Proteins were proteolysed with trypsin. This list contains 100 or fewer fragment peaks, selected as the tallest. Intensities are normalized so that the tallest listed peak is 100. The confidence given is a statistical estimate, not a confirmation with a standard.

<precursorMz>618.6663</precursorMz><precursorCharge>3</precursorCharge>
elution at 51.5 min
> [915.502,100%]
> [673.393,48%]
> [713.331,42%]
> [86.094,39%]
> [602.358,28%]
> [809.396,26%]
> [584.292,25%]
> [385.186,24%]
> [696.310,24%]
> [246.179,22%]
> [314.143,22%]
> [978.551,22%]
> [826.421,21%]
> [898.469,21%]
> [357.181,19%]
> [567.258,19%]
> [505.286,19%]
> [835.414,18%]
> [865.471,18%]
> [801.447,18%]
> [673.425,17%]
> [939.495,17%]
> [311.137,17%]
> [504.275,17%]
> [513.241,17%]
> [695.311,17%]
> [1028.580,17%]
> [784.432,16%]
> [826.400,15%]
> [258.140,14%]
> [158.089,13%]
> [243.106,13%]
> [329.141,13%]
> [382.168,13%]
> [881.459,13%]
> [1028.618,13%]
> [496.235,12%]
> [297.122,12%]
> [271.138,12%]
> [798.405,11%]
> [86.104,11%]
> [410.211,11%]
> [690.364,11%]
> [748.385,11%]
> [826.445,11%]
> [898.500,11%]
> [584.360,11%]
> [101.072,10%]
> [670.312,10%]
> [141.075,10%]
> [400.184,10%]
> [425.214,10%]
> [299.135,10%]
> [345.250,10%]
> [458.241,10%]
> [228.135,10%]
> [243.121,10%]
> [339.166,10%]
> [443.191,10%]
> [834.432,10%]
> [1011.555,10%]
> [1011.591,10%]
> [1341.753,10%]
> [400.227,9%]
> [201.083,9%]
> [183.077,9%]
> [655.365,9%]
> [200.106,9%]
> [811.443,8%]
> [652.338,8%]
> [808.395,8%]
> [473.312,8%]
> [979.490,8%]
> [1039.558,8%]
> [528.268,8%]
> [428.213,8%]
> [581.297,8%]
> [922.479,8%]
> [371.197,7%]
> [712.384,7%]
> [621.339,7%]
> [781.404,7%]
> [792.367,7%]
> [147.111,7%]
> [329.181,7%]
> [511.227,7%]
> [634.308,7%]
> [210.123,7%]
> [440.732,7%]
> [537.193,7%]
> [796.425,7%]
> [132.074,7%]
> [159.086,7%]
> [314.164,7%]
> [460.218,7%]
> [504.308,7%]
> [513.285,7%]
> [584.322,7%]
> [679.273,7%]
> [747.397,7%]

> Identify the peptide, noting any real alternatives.
NAQAQAEILNQAEQVVK, probability 0.99

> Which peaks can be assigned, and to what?
ion	m/z
y1 +K	147.11
y2 +V	246.18
y3 +V	345.25
y4 +Q	473.31
y5 +E	602.36
y6 +A	673.39
y7 +Q	801.45
y8 +N	915.50
y8²⁺	458.24
y9 +L	1028.58
y12 +AEI	1341.75
b3 +NAQ	314.14
b4 +A	385.19
b5 +Q	513.24
b6 +A	584.29
b7 +E	713.33
b8 +I	826.40
b9 +L	939.50
y6-H2O	655.37
y7-NH3	784.43
y8-NH3	898.47
y9-NH3	1011.56
y15-NH3²⁺	826.45
b3-NH3	297.12
b6-NH3	567.26
b7-H2O	695.31
b7-NH3	696.31
b8-H2O	808.40
b8-NH3	809.40
b9-NH3	922.48
a2	158.09
AQ internal	200.11
LN internal	228.14
EQV-H2O internal	339.17
EQV internal	357.18
AQAE internal	400.18
AEQV internal	428.21
NQAE internal	443.19
immonium L/I	86.09
immonium Q	101.07

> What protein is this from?
Outer membrane protein (EGW01_08380, A0A3N5CCK7, Helicobacter pylori), residues 358 to 374 (shared; other genes: 37).

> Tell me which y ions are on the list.
y1, y2, y3, y4, y5, y6, y7, y8, y9 and y12.

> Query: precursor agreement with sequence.
Theoretical m/z 618.6620; mass error +6.9 ppm.